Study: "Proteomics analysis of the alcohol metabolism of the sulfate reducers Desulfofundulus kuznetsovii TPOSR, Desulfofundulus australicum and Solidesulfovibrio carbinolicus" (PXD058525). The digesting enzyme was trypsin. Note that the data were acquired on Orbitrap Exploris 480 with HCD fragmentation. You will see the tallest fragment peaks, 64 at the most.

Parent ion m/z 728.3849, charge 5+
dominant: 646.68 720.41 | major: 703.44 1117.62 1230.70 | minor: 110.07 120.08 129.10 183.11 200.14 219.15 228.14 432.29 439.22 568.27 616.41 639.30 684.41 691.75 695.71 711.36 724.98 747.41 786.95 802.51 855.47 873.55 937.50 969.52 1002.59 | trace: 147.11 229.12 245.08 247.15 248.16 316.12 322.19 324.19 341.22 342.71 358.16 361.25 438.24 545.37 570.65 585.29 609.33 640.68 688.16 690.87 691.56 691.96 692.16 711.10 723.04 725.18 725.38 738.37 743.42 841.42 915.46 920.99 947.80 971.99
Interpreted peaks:
  684.41 y(6)
  342.71 y(6)(2+)
  841.42 y(15)(2+)
  691.56 y(30)(5+)
  322.19 b(3) +LAH
  609.33 b(11)(2+)
  690.87 b(12)(2+) +Y
  747.41 b(13)(2+) +L
  947.80 b(25)(3+)
  724.98 prec-NH3(5+)
  110.07 Imm-H
  725.18 prec-NH3(5+) isotope
  725.38 prec-NH3(5+) 2nd isotope
Candidate: LAHLVKPEDVDYLIVNHVEMDHSGELPELVAR
Confidence: 60%
Neutral mass: 3636.888 Da